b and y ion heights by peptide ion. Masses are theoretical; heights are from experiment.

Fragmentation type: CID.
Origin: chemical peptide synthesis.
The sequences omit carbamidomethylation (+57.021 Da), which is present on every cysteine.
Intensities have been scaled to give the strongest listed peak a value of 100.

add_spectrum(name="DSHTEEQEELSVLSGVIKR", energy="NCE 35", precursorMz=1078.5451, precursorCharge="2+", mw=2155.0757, ms2=[
    (416.298, 9.09, "y3"),
    (441.173, 9.09, "b4"),
    (515.366, 3.03, "y4"),
    (536.348, 6.06, "y10++"),
    (543.205, 6.06, "b9++"),
    (570.215, 6.06, "b5"),
    (572.388, 12.12, "y5"),
    (599.747, 9.09, "b10++"),
    (600.869, 3.03, "y11++"),
    (643.263, 3.03, "b11++"),
    (659.420, 30.30, "y6"),
    (665.390, 6.06, "y12++"),
    (692.797, 3.03, "b12++"),
    (699.258, 15.15, "b6"),
    (729.420, 6.06, "y13++"),
    (749.339, 3.03, "b13++"),
    (772.504, 48.49, "y7"),
    (792.855, 6.06, "b14++"),
    (821.366, 6.06, "b15++"),
    (827.317, 12.12, "b7"),
    (858.462, 6.06, "y15++"),
    (870.900, 9.09, "b16++"),
    (871.572, 24.24, "y8"),
    (908.986, 30.30, "y16++"),
    (927.442, 6.06, "b17++"),
    (956.359, 33.33, "b8"),
    (958.604, 48.49, "y9"),
    (977.516, 54.54, "y17++"),
    (991.489, 9.09, "b18++"),
    (1021.032, 100.00, "y18++"),
    (1071.688, 15.15, "y10"),
    (1085.402, 6.06, "b9"),
    (1198.486, 21.22, "b10"),
    (1200.731, 24.24, "y11"),
    (1285.518, 6.06, "b11"),
    (1329.774, 27.27, "y12"),
    (1384.586, 6.06, "b12"),
    (1457.832, 24.24, "y13"),
    (1497.670, 12.12, "b13"),
    (1584.702, 9.09, "b14"),
    (1586.875, 18.18, "y14"),
    (1715.917, 12.12, "y15"),
    (1740.792, 9.09, "b16"),
    (1816.965, 6.06, "y16"),
    (1853.876, 3.03, "b17"),
    (1981.971, 6.06, "b18")
])

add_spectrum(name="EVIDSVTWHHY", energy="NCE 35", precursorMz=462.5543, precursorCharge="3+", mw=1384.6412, ms2=[
    (182.081, 2.00, "y1"),
    (229.118, 2.00, "b2"),
    (372.167, 7.00, "y5++"),
    (421.701, 6.00, "y6++"),
    (456.199, 1.00, "y3"),
    (465.217, 4.00, "y7++"),
    (522.730, 100.00, "y8++"),
    (579.272, 31.01, "y9++"),
    (743.326, 3.00, "y5")
])

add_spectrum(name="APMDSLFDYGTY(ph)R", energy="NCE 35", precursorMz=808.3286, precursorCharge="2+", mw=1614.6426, ms2=[
    (300.138, 3.00, "b3"),
    (415.165, 18.99, "b4"),
    (418.149, 12.00, "y2"),
    (427.658, 3.00, "y6++"),
    (502.197, 8.00, "b5"),
    (519.196, 21.00, "y3"),
    (557.734, 6.00, "y8++"),
    (576.218, 52.98, "y4"),
    (601.250, 2.00, "y9++"),
    (615.281, 18.99, "b6"),
    (724.284, 23.00, "y11++"),
    (739.281, 83.01, "y5"),
    (762.349, 30.00, "b7"),
    (772.810, 79.98, "y12++"),
    (854.308, 62.01, "y6"),
    (877.376, 34.01, "b8"),
    (1001.376, 100.00, "y7"),
    (1040.439, 31.01, "b9"),
    (1097.461, 8.00, "b10"),
    (1114.460, 20.00, "y8"),
    (1198.509, 2.00, "b11"),
    (1201.493, 36.01, "y9"),
    (1316.520, 15.00, "y10"),
    (1441.538, 4.00, "b12"),
    (1447.560, 9.00, "y11")
])

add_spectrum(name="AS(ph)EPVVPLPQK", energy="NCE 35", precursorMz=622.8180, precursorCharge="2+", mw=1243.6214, ms2=[
    (368.085, 3.00, "b3"),
    (372.224, 26.00, "y3"),
    (439.279, 11.00, "y8++"),
    (485.308, 1.00, "y4"),
    (503.800, 3.00, "y9++"),
    (564.207, 7.00, "b5"),
    (582.361, 100.00, "y5"),
    (663.275, 17.00, "b6"),
    (681.429, 18.99, "y6"),
    (780.498, 1.00, "y7"),
    (873.412, 13.00, "b8"),
    (877.551, 18.99, "y8"),
    (1098.523, 2.00, "b10")
])

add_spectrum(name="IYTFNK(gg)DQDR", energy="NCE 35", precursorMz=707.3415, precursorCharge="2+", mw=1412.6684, ms2=[
    (277.155, 9.00, "b2"),
    (290.146, 4.00, "y2"),
    (378.202, 10.00, "b3"),
    (388.188, 2.00, "y5++"),
    (418.204, 15.00, "y3"),
    (445.210, 8.00, "y6++"),
    (518.744, 8.00, "y7++"),
    (525.271, 2.00, "b4"),
    (533.231, 29.00, "y4"),
    (569.268, 100.00, "y8++"),
    (620.286, 1.00, "b9++"),
    (639.314, 6.00, "b5"),
    (650.799, 46.00, "y9++"),
    (775.369, 20.00, "y5"),
    (881.452, 10.00, "b6"),
    (889.412, 30.00, "y6"),
    (996.479, 7.00, "b7"),
    (1036.481, 22.00, "y7"),
    (1124.537, 3.00, "b8"),
    (1137.528, 37.99, "y8"),
    (1239.564, 6.00, "b9"),
    (1300.592, 1.00, "y9")
])

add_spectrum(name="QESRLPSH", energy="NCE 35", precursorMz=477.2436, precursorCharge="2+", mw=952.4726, ms2=[
    (156.077, 30.00, "y1"),
    (340.162, 30.00, "y3"),
    (348.693, 20.00, "y6++"),
    (399.709, 100.00, "b7++"),
    (501.242, 10.00, "b4"),
    (614.326, 30.00, "b5"),
    (696.379, 30.00, "y6"),
    (798.410, 30.00, "b7"),
    (825.421, 10.00, "y7")
])

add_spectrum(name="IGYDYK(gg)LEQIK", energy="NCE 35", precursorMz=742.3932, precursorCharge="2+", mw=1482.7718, ms2=[
    (260.197, 6.00, "y2"),
    (334.176, 5.00, "b3"),
    (388.255, 14.00, "y3"),
    (449.203, 28.00, "b4"),
    (484.248, 1.00, "b7++"),
    (517.298, 39.99, "y4"),
    (518.295, 24.00, "y7++"),
    (575.809, 15.00, "y8++"),
    (612.266, 11.00, "b5"),
    (612.798, 5.00, "b9++"),
    (630.382, 62.01, "y5"),
    (657.340, 74.02, "y9++"),
    (669.340, 4.00, "b10++"),
    (685.851, 100.00, "y10++"),
    (854.404, 37.01, "b6"),
    (872.520, 50.00, "y6"),
    (967.488, 32.01, "b7"),
    (1035.583, 52.00, "y7"),
    (1096.531, 24.00, "b8"),
    (1150.610, 34.01, "y8"),
    (1224.589, 18.01, "b9"),
    (1313.674, 3.00, "y9"),
    (1337.674, 25.00, "b10"),
    (1370.695, 3.00, "y10")
])

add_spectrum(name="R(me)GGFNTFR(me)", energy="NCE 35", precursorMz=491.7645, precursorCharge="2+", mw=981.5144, ms2=[
    (189.135, 52.98, "y1"),
    (216.621, 2.00, "b4++"),
    (228.146, 2.00, "b2"),
    (285.167, 3.00, "b3"),
    (324.167, 5.00, "b6++"),
    (336.203, 9.00, "y2"),
    (378.195, 1.00, "y6++"),
    (397.701, 1.00, "b7++"),
    (406.706, 2.00, "y7++"),
    (432.235, 8.00, "b4"),
    (437.251, 7.00, "y3"),
    (546.278, 16.00, "b5"),
    (551.294, 5.00, "y4"),
    (647.326, 39.99, "b6"),
    (698.362, 4.00, "y5"),
    (755.383, 11.00, "y6"),
    (794.394, 100.00, "b7"),
    (812.405, 70.02, "y7")
])